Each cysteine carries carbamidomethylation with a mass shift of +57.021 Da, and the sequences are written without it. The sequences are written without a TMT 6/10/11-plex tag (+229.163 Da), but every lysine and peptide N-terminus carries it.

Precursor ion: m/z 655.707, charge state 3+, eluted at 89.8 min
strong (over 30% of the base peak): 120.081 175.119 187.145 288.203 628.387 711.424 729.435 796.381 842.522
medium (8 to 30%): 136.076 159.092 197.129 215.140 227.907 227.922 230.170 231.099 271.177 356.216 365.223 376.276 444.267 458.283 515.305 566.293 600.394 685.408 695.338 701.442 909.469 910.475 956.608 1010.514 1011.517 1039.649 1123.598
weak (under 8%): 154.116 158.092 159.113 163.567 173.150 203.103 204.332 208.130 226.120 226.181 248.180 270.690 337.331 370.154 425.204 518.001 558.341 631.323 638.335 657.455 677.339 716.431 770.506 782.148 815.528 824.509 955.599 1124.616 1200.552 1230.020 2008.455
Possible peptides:
1. LDGITLLTLTEYDLR, 0.99
Calculated monoisotopic mass: 1964.1033 Da | Intensity explained: 68% | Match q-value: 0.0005 | Protein: Sphingomyelin synthase-related protein 1 (SAMD8, Q96LT4) | Residues: 39-53 | Organism: Homo sapiens
Matched peaks: y1 (175.119), y2 (288.203), y4 (566.293), y5 (695.338), y6 (796.381), y7 (909.469), y8 (1010.514), y9 (1123.598), b2 (458.283), b3 (515.305), b4 (628.387), b5 (729.435), b6 (842.522), b7 (955.599), y1-NH3 (158.092), y2-NH3 (271.177), b5-H2O (711.424), b6-H2O (824.509), a4 (600.394), a5 (701.442), IT-CO internal (187.145), IT-H2O internal (197.129), TE-CO internal (203.103), IT internal (215.140), TE internal (231.099), immonium Y (136.076), tag ion (230.170), y8 13C (1011.517)

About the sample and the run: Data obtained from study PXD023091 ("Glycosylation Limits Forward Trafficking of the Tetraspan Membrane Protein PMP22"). The biological source of the sample is Homo sapiens. The sample: strain: HEK293; material: cell lysate; treatment: anti-myc co-immunoprecipitation (PMP22 bait); extract: anti-myc immunoprecipitate; method: TMT 6-plex, MudPIT LC-MS/MS. Digestion: trypsin. Ions fragmented via HCD.